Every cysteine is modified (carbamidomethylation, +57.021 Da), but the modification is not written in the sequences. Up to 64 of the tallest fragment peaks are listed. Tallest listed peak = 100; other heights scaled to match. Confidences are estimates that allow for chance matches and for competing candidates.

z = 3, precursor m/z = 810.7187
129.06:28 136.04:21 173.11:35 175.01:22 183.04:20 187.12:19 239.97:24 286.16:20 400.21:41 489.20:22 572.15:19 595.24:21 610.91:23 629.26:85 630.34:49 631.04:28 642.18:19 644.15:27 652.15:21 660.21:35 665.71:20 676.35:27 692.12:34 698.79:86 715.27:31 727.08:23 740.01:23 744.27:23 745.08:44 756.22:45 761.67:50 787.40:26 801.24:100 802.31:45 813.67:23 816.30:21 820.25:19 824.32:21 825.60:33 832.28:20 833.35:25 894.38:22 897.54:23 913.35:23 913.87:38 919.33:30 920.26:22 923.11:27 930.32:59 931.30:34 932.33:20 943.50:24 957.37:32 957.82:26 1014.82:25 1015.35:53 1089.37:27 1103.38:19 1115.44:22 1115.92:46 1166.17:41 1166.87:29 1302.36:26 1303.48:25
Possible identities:
1. VTTTDSGLQYVDVVEGDGATPQR with a sodium ion in place of a proton (+21.982 Da) (unlocalised) - 90%
Source protein: Peptidyl-prolyl cis-trans isomerase (Tery_1467, Q115R7); Location: 91-113; Taxon: Trichodesmium erythraeum; Precursor neutral mass: 2429.134 Da
Peak labels:
m/z 175.01: y(1)+
m/z 400.21: y(3)+
m/z 572.15: y(5)+
m/z 629.26: y(6)+
m/z 744.27: y(7)+
m/z 801.24: y(8)+
m/z 930.32: y(9)+
m/z 913.87: y(17)++
m/z 957.37: y(18)++
m/z 1014.82: y(19)++
m/z 1115.92: y(21)++
m/z 1166.17: y(22)++
m/z 1302.36: b(12)+
m/z 652.15: b(12)++
m/z 286.16: y(2)-NH3+
m/z 183.04: b(2)-H2O+
m/z 644.15: b(7)-H2O+
m/z 173.11: a(2)+
m/z 136.04: imm(Y)
m/z 802.31: y(8)+ iso1
m/z 931.30: y(9)+ iso1
m/z 1303.48: b(12)+ iso1

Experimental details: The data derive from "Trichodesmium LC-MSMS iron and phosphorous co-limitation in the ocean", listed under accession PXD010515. The sample was obtained from Trichodesmium erythraeum IMS101. Conditions of this sample: strain: IMS101. Protease used: trypsin. MS/MS acquired on Orbitrap Fusion. MS2 resolution: low (0.5 m/z tolerance).